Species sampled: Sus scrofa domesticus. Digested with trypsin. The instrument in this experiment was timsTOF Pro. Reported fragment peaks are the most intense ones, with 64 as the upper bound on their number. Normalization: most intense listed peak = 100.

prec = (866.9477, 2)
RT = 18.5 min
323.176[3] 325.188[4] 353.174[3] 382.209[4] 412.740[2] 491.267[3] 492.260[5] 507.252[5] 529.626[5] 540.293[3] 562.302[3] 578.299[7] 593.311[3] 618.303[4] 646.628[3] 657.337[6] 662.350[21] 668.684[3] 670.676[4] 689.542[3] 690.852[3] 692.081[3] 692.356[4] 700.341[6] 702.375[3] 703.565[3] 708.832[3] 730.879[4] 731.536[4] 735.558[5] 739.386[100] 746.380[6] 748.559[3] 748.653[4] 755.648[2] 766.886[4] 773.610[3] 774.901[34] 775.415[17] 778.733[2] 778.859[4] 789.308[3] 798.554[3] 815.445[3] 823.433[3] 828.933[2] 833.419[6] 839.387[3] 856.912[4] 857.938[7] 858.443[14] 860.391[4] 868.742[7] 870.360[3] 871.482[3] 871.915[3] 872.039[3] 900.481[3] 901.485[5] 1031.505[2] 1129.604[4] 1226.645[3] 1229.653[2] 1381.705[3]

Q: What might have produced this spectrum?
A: SPAPGPPAASPTASAQTPK, near certain

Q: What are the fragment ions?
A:
b6: 507.252
b8-H2O: 657.337
y14²⁺: 662.350
y15²⁺: 690.852
y7: 702.375
y16-NH3²⁺: 730.879
y16²⁺: 739.386
b9: 746.380
y17²⁺: 774.901
y18²⁺: 823.433
b10: 833.419
precursor-H2O²⁺: 857.938
precursor-NH3²⁺: 858.443
y9: 900.481
b12: 1031.505
y12: 1129.604
y13: 1226.645

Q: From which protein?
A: Myb-binding protein 1A (A0A8D0RJE3), residues 1570 to 1588; the same sequence is also encoded elsewhere (other genes: 34).